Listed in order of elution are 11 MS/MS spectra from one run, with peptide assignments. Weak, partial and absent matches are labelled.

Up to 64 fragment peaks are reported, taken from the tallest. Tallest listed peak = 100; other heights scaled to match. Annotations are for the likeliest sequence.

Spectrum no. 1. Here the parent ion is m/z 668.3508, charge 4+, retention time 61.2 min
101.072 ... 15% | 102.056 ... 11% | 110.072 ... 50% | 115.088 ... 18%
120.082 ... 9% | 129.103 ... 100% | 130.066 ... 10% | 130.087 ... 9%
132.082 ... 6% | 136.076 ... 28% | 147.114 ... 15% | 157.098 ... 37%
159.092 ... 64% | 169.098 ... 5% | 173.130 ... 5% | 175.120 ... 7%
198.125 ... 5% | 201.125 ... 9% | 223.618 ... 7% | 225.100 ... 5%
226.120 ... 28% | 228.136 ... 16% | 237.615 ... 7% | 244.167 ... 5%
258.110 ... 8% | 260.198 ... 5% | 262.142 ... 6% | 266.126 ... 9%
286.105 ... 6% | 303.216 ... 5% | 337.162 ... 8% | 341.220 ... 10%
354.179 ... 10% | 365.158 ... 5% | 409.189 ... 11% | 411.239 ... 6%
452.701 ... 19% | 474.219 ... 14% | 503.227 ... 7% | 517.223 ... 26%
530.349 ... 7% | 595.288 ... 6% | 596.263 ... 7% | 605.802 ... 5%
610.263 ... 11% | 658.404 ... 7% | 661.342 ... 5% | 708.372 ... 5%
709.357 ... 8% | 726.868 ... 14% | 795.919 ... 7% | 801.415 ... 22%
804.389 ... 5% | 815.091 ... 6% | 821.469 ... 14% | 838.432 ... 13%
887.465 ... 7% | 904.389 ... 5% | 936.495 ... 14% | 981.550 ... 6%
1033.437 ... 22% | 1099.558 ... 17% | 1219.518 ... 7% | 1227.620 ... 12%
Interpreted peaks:
- 101.072: imm(Q)
- 102.056: imm(E)
- 110.072: imm(H)
- 129.103: a2
- 130.087: y1-NH3
- 147.114: y1
- 157.098: b2
- 228.136: b3
- 258.110: int. AAD
- 262.142: y2
- 411.239: int. PANK
- 795.919: y15++
- 801.415: y7
- 838.432: y24+++
Peptide: GVAADLSHINTPAVVTGHQPANKEDK with an M+1 precursor
Assignment confidence: toss-up

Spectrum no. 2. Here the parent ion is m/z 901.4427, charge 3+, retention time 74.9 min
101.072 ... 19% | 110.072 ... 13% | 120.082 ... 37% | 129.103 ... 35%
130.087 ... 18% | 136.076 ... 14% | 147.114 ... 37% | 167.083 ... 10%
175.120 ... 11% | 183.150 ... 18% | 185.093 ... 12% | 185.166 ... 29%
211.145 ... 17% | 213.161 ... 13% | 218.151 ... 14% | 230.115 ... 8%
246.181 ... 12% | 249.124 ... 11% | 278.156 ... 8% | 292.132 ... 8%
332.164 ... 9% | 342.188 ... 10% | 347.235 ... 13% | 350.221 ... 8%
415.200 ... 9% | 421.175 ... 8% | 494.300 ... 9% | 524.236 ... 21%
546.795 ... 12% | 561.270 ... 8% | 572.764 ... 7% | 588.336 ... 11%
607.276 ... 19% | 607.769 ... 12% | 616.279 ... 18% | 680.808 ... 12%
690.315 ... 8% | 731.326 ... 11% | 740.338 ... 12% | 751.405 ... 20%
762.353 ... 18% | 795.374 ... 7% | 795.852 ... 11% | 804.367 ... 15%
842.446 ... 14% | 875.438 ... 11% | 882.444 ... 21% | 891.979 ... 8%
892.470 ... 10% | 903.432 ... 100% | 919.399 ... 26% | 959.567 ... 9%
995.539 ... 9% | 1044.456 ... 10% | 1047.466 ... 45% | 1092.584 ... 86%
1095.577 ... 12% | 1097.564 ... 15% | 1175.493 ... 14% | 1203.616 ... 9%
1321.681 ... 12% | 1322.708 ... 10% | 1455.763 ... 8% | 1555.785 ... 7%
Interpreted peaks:
- 101.072: imm(Q)
- 110.072: imm(H)
- 120.082: imm(F)
- 129.103: y1-H2O
- 130.087: y1-NH3
- 136.076: imm(Y)
- 147.114: y1
- 167.083: int. PS-H2O
- 183.150: int. PL-CO
- 185.093: int. PS
- 211.145: int. PL
- 218.151: y2
- 230.115: int. TQ
- 249.124: int. FT
- 292.132: int. YQ
- 332.164: int. PSF
- 342.188: int. PLM
- 421.175: int. YQE
- 524.236: b9++
- 546.795: y9++
- 561.270: int. PSFTQ
- 572.764: b10++
- 588.336: y5
- 607.276: b11-H2O++
- 607.769: b11-NH3++
- 616.279: b11++
- 680.808: b12-H2O++
- 731.326: b13-H2O++
- 740.338: b13++
- 751.405: y6
- 762.353: int. PLMYQE
- 795.852: b14-NH3++
- 882.444: y7
- 919.399: b8
- 995.539: y8
- 1047.466: b9
- 1092.584: y9
- 1203.616: y10-NH3
- 1321.681: y11
- 1555.785: y13
Peptide: KHGHNETDQPSFTQPLMYQEIAK with an M+3 precursor
Assignment confidence: near certain
Chemical formula: C118H179N33O38S; Share of listed intensity explained: 66%; Source protein: 2-oxoglutarate dehydrogenase, mitochondrial (KGD1, A0A1D8PJ26); Residues: 492-514

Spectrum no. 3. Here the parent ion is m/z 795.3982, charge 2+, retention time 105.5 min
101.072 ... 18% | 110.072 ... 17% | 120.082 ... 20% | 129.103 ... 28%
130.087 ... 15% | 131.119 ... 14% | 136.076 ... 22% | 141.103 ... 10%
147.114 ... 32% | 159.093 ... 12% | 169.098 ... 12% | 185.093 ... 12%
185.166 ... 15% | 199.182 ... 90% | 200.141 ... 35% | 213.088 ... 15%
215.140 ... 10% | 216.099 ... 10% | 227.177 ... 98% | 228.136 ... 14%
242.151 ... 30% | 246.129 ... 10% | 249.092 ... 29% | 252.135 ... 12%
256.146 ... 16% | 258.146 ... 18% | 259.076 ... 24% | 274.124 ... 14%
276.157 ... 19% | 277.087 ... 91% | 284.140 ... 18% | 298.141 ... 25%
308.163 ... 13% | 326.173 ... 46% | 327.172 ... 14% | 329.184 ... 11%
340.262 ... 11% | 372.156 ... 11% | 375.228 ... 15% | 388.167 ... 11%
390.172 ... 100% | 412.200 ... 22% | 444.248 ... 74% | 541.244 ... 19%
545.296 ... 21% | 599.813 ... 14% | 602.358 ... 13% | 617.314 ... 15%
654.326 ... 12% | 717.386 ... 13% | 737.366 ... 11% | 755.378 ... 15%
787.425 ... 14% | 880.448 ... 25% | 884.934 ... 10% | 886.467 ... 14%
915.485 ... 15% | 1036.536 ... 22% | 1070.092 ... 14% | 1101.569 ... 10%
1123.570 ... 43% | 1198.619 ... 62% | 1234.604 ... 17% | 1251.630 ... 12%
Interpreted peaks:
- 101.072: imm(Q)
- 129.103: y1-H2O
- 130.087: y1-NH3
- 147.114: y1
- 159.093: imm(W)
- 213.088: b2-CH4SO
- 249.092: a2
- 258.146: y2-H2O
- 259.076: b2-H2O
- 276.157: y2
- 277.087: b2
- 298.141: int. PAE
- 326.173: b3-CH4SO
- 329.184: y3-H2O
- 390.172: b3
- 412.200: int. PWQ
- 444.248: y4
- 541.244: int. PWQE
- 545.296: y5
- 599.813: y10++
- 654.326: int. PWQEL
- 737.366: b6-CH4SO
- 755.378: int. PWQELT
- 787.425: y7
- 915.485: y8
- 1101.569: y9
- 1198.619: y10
Peptide: M[+15.9949]ELPWQELTPAEK with an M+2 precursor
Assignment confidence: near certain
Chemical formula: C71H110N16O23S; Share of listed intensity explained: 51%; Source protein: Cytochrome c oxidase subunit Va (COX5, Q5APK5); Residues: 71-83

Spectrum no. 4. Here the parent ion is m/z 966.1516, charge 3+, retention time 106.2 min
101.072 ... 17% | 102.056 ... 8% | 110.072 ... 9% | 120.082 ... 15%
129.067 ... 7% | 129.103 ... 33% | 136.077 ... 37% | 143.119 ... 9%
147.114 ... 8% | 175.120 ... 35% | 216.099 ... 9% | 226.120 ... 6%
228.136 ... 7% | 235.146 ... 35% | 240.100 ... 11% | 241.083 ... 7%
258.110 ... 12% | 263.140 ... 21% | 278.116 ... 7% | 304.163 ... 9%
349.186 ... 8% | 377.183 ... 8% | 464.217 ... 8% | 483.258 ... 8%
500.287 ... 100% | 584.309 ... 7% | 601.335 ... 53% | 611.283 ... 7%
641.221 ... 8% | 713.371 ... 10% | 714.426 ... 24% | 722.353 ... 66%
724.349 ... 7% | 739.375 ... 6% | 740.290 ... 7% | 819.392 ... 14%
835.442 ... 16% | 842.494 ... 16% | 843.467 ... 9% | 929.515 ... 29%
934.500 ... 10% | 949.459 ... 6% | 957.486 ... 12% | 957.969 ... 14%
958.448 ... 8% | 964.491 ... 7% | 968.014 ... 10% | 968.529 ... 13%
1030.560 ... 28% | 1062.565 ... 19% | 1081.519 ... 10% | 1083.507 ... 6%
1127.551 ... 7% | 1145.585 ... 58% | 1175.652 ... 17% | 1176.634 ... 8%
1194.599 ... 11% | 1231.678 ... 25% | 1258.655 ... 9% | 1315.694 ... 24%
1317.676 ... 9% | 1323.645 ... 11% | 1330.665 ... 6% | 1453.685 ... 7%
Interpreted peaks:
- 101.072: imm(Q)
- 102.056: imm(E)
- 120.082: imm(F)
- 136.077: imm(Y)
- 175.120: y1
- 216.099: int. SQ
- 228.136: int. NL
- 235.146: a2
- 240.100: int. EQ-H2O
- 258.110: int. EQ
- 263.140: b2
- 278.116: int. YN
- 304.163: y2
- 349.186: a3
- 377.183: b3
- 464.217: b4
- 483.258: y4-NH3
- 500.287: y4
- 584.309: y5-NH3
- 601.335: y5
- 611.283: b5
- 713.371: y13-H2O++
- 714.426: y6
- 722.353: b6-NH3
- 739.375: b6
- 819.392: b14++
- 929.515: y8
- 949.459: b8-H2O
- 1030.560: y9
- 1081.519: b9
- 1145.585: y10
- 1194.599: b10
- 1315.694: y12
- 1323.645: b11
Peptide: VYNSFKPMNLEEQGIDTSQLTPVER with an M+1 precursor
Assignment confidence: near certain
Chemical formula: C126H199N33O43S; Share of listed intensity explained: 69%; Source protein: S-adenosylmethionine permease GAP4 (GAP4, Q59WB3); Residues: 65-89

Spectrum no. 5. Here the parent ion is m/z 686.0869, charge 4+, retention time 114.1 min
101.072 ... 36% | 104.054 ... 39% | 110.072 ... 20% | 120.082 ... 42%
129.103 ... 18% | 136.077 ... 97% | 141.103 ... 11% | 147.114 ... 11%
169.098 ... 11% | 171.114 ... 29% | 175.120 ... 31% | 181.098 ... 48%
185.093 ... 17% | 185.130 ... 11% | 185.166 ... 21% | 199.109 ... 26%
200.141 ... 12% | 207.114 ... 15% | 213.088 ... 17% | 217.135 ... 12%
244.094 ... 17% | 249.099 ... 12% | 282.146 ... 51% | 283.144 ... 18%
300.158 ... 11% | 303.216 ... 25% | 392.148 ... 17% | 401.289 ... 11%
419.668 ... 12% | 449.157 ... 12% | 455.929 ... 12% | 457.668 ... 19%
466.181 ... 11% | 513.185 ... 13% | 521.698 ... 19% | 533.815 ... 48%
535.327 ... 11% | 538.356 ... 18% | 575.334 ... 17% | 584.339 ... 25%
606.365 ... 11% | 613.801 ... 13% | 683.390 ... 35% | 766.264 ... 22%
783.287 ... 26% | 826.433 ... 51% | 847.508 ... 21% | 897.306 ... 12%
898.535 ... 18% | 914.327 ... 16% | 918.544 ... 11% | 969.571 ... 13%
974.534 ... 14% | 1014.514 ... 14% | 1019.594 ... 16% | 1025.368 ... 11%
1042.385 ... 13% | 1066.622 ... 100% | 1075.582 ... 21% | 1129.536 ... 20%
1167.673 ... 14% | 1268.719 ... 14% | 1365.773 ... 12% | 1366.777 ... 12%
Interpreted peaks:
- 101.072: a1
- 104.054: imm(M)
- 110.072: imm(H)
- 120.082: imm(F)
- 136.077: imm(Y)
- 141.103: int. PA-CO
- 169.098: int. PA
- 171.114: int. VA
- 175.120: y1
- 181.098: int. PT-H2O
- 199.109: int. PT
- 244.094: int. QD
- 249.099: b2-NH3
- 282.146: int. PTT-H2O
- 283.144: int. PAN
- 300.158: int. PTT
- 392.148: b6++
- 401.289: y3
- 449.157: b7-NH3++
- 455.929: y12+++
- 457.668: b7++
- 513.185: b8-NH3++
- 521.698: b8++
- 533.815: y9++
- 538.356: y4
- 575.334: y10-H2O++
- 584.339: y10++
- 683.390: y12++
- 766.264: b6-NH3
- 783.287: b6
- 897.306: b7-NH3
- 898.535: y7
- 914.327: b7
- 969.571: y8
- 1025.368: b8-NH3
- 1042.385: b8
- 1066.622: y9
- 1167.673: y10
- 1268.719: y11
- 1365.773: y12
- 1366.777: y12 M+1
Peptide: QHQDC[+57.0215]NMQVAYPTTPANVFHLLR with an M+1 precursor
Assignment confidence: near certain
Chemical formula: C119H182N36O35S2; Share of listed intensity explained: 73%; Source protein: 2-oxoglutarate dehydrogenase, mitochondrial (KGD1, A0A1D8PJ26); Residues: 799-821

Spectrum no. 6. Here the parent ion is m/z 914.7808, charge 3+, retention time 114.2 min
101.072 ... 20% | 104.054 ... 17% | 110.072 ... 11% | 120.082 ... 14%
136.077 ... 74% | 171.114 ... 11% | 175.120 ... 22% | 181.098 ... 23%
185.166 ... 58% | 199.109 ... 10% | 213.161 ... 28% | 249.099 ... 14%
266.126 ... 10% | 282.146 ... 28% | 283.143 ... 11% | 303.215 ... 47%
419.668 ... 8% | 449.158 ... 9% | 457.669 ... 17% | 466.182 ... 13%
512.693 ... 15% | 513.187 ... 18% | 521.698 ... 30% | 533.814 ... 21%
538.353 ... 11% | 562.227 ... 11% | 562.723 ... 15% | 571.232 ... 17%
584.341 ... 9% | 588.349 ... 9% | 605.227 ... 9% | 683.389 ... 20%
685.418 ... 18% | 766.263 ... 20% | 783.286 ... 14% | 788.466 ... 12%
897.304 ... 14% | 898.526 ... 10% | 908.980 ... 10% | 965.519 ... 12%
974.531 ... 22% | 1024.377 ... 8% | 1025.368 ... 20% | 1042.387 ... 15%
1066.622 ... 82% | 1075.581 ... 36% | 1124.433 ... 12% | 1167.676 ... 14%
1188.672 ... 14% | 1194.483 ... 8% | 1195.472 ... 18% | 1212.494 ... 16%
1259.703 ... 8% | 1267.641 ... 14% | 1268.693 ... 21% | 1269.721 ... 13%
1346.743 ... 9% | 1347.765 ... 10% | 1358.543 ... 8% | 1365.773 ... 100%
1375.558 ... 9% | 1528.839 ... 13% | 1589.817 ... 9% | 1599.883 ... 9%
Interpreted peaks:
- 101.072: a1
- 104.054: imm(M)
- 110.072: imm(H)
- 120.082: imm(F)
- 136.077: imm(Y)
- 171.114: int. VA
- 175.120: y1
- 181.098: int. PT-H2O
- 199.109: int. PT
- 249.099: b2-NH3
- 266.126: b2
- 283.143: int. PAN
- 449.158: b7-NH3++
- 457.669: b7++
- 512.693: b8-H2O++
- 513.187: b8-NH3++
- 521.698: b8++
- 533.814: y9++
- 538.353: y4
- 562.227: b9-H2O++
- 562.723: b9-NH3++
- 571.232: b9++
- 584.341: y10++
- 683.389: y12++
- 685.418: y5
- 766.263: b6-NH3
- 783.286: b6
- 897.304: b7-NH3
- 898.526: y7
- 1024.377: b8-H2O
- 1025.368: b8-NH3
- 1042.387: b8
- 1066.622: y9
- 1124.433: b9-NH3
- 1167.676: y10
- 1194.483: b10-H2O
- 1195.472: b10-NH3
- 1212.494: b10
- 1347.765: y12-H2O
- 1358.543: b11-NH3
- 1365.773: y12
- 1375.558: b11
- 1528.839: y13
- 1599.883: y14
Peptide: QHQDC[+57.0215]NMQVAYPTTPANVFHLLR with an M+2 precursor
Assignment confidence: near certain
Chemical formula: C119H182N36O35S2; Share of listed intensity explained: 69%; Source protein: 2-oxoglutarate dehydrogenase, mitochondrial (KGD1, A0A1D8PJ26); Residues: 799-821

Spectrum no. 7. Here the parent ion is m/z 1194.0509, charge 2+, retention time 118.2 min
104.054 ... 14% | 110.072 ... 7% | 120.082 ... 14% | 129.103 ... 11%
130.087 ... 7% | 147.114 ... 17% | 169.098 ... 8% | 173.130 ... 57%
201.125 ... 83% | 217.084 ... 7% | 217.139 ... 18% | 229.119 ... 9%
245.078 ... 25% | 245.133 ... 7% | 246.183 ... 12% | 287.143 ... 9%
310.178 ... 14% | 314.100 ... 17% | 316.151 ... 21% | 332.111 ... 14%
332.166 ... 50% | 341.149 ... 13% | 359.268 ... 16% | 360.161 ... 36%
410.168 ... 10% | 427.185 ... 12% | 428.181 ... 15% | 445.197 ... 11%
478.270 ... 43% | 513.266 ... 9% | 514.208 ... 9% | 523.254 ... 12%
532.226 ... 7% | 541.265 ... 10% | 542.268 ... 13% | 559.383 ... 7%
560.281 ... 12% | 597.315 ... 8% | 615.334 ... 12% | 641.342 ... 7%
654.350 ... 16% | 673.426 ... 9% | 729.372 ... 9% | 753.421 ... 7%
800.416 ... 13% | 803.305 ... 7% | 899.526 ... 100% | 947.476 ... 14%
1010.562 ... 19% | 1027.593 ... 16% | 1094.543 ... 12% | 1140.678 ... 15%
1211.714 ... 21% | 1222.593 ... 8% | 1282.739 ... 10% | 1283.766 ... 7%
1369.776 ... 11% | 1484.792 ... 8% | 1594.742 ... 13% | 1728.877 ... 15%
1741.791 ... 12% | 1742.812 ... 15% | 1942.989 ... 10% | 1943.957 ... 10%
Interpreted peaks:
- 110.072: imm(H)
- 120.082: imm(F)
- 129.103: y1-H2O
- 130.087: y1-NH3
- 147.114: y1
- 173.130: a2
- 201.125: b2
- 310.178: y2
- 314.100: int. DES-H2O
- 316.151: b3
- 332.111: int. DES
- 427.185: b4-H2O
- 445.197: b4
- 478.270: y4
- 514.208: b5-H2O
- 532.226: b5
- 615.334: y5
- 729.372: y6
- 800.416: y7
- 947.476: y8
- 1094.543: y9
- 1222.593: y10
- 1594.742: y13
- 1741.791: y14
Peptide: SLDESLFDEQQFFANHPAYK with an M+1 precursor
Assignment confidence: likely
Close rivals: SLDESLFDEQ[+0.9840]QFFANHPAYK - long shot
A deamidated peptide is hard to tell from a heavier isotope of the unmodified one.
Source protein: dynamin GTPase (DNM1, A0A1D8PKC9); Residues: 294-313

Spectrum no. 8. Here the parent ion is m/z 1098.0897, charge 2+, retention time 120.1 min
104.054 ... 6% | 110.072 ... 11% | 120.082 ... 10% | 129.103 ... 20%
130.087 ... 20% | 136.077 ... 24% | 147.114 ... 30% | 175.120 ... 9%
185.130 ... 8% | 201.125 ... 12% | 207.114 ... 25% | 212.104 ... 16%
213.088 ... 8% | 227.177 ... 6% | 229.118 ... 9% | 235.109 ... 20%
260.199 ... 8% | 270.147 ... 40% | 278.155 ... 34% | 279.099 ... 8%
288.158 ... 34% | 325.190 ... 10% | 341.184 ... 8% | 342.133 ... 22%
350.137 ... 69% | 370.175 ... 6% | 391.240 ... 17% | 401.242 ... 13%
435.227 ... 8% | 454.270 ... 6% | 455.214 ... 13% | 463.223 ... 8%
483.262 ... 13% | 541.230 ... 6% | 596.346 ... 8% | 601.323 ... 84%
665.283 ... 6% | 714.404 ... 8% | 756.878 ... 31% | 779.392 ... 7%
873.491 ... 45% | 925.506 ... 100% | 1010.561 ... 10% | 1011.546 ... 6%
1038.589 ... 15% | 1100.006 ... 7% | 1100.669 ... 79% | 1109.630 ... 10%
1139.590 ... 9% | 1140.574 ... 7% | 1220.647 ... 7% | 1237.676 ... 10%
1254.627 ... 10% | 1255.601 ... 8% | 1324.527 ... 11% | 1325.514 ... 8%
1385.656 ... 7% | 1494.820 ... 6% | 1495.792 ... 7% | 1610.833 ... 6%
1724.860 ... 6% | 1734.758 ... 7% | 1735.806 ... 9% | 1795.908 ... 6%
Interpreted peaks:
- 129.103: y1-H2O
- 130.087: y1-NH3
- 147.114: y1
- 260.199: y2
- 270.147: b3-H2O
- 288.158: b3
- 325.190: int. LPN
- 342.133: int. PDE
- 401.242: b4
- 454.270: b5-H2O
- 455.214: int. IPDE
- 601.323: y5
- 714.404: y6
- 925.506: y8
- 1038.589: y9
- 1109.630: y10
- 1494.820: y14
Peptide: SSIIANN[+0.9840]GSIQALPNIPDEIK
Assignment confidence: likely
Close rivals: SSIIAN[+0.9840]NGSIQALPNIPDEIK - long shot
Localization is not certain.
Source protein: Ribonucleoside-diphosphate reductase (RNR1, Q5A0N3); Residues: 660-680

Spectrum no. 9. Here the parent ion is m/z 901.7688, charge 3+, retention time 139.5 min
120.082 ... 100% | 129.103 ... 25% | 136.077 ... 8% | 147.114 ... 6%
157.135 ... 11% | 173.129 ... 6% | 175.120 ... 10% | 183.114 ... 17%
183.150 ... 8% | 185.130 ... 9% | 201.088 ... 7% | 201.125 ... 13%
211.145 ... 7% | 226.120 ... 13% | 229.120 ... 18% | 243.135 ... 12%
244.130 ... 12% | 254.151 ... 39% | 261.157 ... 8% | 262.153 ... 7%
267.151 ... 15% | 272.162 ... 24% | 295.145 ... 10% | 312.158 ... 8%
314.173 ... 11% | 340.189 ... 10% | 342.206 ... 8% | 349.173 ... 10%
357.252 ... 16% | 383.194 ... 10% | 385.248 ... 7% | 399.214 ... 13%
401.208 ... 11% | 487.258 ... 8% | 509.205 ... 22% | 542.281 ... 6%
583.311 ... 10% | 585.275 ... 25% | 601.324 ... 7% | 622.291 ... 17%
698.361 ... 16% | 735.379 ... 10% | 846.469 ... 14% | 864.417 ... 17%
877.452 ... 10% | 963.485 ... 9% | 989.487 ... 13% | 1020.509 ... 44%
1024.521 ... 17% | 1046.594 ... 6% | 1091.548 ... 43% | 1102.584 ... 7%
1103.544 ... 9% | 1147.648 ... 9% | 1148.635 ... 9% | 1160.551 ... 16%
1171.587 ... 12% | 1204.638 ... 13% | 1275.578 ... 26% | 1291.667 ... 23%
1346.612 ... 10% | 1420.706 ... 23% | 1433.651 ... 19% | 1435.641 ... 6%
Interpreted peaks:
- 120.082: imm(F)
- 175.120: y1
- 262.153: y2
- 267.151: a2
- 295.145: b2
- 340.189: int. PLE
- 399.214: y3
- 487.258: int. PLEF
- 585.275: y5
- 698.361: y6
- 877.452: b7
- 989.487: y9
- 1024.521: b8
- 1103.544: y10
- 1160.551: y11
- 1171.587: b9
- 1275.578: y12
- 1346.612: y13
- 1433.651: y14
Peptide: FFDKPLEFFVSAN[+0.9840]GNSGFLGEHSR
Assignment confidence: near certain
Chemical formula: C125H175N31O37; Share of listed intensity explained: 36%; Source protein: Carnitine O-acetyltransferase, mitochondrial (CAT2, Q5AMQ5); Residues: 320-343

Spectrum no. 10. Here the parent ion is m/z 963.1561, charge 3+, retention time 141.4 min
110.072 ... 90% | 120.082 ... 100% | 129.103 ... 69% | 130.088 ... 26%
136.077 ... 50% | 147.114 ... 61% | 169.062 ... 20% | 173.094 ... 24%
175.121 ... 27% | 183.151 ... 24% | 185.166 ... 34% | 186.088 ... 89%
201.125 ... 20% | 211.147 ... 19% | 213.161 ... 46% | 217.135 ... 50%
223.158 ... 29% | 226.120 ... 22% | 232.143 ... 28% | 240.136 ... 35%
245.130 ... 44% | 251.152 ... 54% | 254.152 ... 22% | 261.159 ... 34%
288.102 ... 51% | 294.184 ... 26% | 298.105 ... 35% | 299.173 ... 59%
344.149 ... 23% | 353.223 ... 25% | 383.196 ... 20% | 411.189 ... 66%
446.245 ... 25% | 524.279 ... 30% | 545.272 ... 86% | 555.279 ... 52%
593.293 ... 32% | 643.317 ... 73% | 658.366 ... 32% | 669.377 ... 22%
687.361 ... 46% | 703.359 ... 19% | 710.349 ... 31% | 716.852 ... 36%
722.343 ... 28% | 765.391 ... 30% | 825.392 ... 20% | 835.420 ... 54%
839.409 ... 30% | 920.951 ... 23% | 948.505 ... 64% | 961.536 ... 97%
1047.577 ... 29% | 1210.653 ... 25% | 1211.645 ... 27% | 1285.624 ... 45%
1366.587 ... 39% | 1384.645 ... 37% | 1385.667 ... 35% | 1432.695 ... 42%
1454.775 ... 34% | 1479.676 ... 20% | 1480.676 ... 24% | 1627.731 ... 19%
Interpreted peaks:
- 110.072: imm(H)
- 120.082: imm(F)
- 129.103: y1-H2O
- 130.088: y1-NH3
- 136.077: imm(Y)
- 147.114: y1
- 223.158: a2
- 251.152: b2
- 261.159: y2
- 593.293: y6
- 643.317: b12++
- 687.361: b6
- 716.852: b13++
- 722.343: y7
- 835.420: y8
- 948.505: y9
- 1047.577: y10
- 1285.624: b12
- 1432.695: b13
- 1454.775: y13
Peptide: HLGLEHPIESGDFPFYVLIETSGSNK with an M+1 precursor
Assignment confidence: very likely
Chemical formula: C132H196N32O41; Share of listed intensity explained: 39%; Source protein: D-2-hydroxyglutarate dehydrogenase, mitochondrial (AIP2, A0A1D8PJK5); Residues: 321-346

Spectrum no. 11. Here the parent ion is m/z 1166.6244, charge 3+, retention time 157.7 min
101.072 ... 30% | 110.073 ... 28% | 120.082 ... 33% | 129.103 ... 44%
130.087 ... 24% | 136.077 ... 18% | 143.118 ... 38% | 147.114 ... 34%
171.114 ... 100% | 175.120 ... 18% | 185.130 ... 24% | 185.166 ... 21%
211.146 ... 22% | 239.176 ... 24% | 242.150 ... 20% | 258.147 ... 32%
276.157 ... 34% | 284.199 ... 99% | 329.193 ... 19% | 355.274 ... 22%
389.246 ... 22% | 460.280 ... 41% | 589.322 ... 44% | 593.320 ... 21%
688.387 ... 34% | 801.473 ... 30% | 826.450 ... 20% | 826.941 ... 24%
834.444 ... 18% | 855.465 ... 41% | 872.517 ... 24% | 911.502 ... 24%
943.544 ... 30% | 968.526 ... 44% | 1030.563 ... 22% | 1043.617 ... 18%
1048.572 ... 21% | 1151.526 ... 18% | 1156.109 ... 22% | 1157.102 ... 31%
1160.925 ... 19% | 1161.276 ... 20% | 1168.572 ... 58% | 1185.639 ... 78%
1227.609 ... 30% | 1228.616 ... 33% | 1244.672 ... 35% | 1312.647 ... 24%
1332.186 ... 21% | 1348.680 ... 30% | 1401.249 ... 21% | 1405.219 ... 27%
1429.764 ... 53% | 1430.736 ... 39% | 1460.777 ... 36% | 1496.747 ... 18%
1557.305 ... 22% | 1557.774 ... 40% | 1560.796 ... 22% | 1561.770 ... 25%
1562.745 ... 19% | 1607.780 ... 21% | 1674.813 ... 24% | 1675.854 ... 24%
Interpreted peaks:
- 101.072: imm(Q)
- 110.073: imm(H)
- 129.103: y1-H2O
- 130.087: y1-NH3
- 143.118: a2
- 147.114: y1
- 171.114: b2
- 185.130: int. AL
- 211.146: int. PL
- 242.150: int. LAG
- 258.147: y2-H2O
- 276.157: y2
- 284.199: b3
- 389.246: y3
- 460.280: y4
- 589.322: y5
- 593.320: b12++
- 688.387: y6
- 801.473: y7
- 826.450: b17++
- 834.444: b9
- 855.465: y8-NH3
- 872.517: y8
- 911.502: b19++
- 943.544: y9
- 968.526: b20++
- 1030.563: b11-H2O
- 1048.572: b11
- 1156.109: y23++
- 1185.639: b12
- 1227.609: b25++
- 1244.672: y12
- 1312.647: b27++
- 1429.764: y14
- 1557.305: y31++
- 1560.796: y15
- 1674.813: y16
Peptide: VALVGDAAHTIHPLAGQGLNMGQSDVAALVEALEK with an M+2 precursor
Assignment confidence: very likely
Chemical formula: C152H251N43O49S; Share of listed intensity explained: 65%; Source protein: Ubiquinone biosynthesis monooxygenase COQ6, mitochondrial (COQ6, Q5AHZ4); Residues: 372-406

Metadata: The sample comes from Candida albicans. Recorded for this sample: material: isolated mitochondria; extract: FASP trypsin digest. Proteins were digested with trypsin. Which instrument and fragmentation? LTQ Orbitrap Elite and HCD.